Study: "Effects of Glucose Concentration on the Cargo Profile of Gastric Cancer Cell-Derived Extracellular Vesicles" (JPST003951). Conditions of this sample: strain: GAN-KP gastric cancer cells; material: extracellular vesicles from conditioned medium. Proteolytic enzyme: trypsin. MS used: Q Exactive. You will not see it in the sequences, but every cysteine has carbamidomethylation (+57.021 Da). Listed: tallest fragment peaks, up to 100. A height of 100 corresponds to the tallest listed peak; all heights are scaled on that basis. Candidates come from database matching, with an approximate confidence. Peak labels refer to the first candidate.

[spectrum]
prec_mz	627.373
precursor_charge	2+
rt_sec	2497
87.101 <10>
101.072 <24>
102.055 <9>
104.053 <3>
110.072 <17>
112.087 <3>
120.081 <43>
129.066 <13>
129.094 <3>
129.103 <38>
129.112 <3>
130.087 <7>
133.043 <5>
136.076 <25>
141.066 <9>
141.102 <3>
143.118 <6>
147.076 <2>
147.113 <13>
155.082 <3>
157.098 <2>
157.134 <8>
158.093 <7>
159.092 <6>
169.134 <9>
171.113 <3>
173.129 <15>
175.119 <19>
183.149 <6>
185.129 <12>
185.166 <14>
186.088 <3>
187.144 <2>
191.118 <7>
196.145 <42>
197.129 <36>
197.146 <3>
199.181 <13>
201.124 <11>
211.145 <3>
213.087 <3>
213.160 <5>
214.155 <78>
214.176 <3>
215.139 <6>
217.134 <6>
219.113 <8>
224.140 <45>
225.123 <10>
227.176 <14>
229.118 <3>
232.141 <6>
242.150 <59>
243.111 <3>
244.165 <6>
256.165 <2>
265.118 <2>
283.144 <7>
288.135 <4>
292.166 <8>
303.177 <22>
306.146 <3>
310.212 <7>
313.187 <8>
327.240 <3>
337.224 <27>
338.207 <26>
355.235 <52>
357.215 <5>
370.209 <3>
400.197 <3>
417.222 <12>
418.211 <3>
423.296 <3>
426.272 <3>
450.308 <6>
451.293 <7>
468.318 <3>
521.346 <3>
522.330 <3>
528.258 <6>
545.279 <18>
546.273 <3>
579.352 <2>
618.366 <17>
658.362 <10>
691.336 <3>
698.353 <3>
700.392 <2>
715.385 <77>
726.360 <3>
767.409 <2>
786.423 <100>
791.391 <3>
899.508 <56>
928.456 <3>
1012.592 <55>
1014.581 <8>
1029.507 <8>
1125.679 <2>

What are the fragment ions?
mz,ion
175.12,y1+ +R
232.14,y2+ +G
303.18,y3+ +A
417.22,y4+ +N
545.28,y5+ +Q
658.36,y6+ +L
715.39,y7+ +G
786.42,y8+ +A
899.51,y9+ +L
1012.59,y10+ +L
1125.68,y11+ +L
242.15,b2+ +QL
355.24,b3+ +L
468.32,b4+ +L
158.09,y1-NH3+
400.20,y4-NH3+
528.26,y5-NH3+
698.35,y7-NH3+
224.14,b2-H2O+
225.12,b2-NH3+
337.22,b3-H2O+
338.21,b3-NH3+
450.31,b4-H2O+
451.29,b4-NH3+
521.35,b5-H2O+
522.33,b5-NH3+
579.35,b6-NH3+
101.07,a1+
214.16,a2+
327.24,a3+
618.37,precursor-H2O++
129.07,AG internal
143.12,GL-CO internal
157.13,LA-CO internal
171.11,GL internal
185.13,LA internal
186.09,NA internal
199.18,LL-CO internal
227.18,LL internal
243.11,QN internal
370.21,AGLQ internal
112.09,Imm-R-NH3

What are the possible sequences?
QLLLAGLQNAGR
Reliability: secure, 99%
Also possible: nothing close

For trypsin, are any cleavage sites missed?
No.

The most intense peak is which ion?
The ion at m/z 786.423 is y8+, corresponding to the last 8 residues (AGLQNAGR), charge 1+.

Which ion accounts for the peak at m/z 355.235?
Identity of m/z 355.235: b3+ - the first 3 residues (QLL), charge 1+.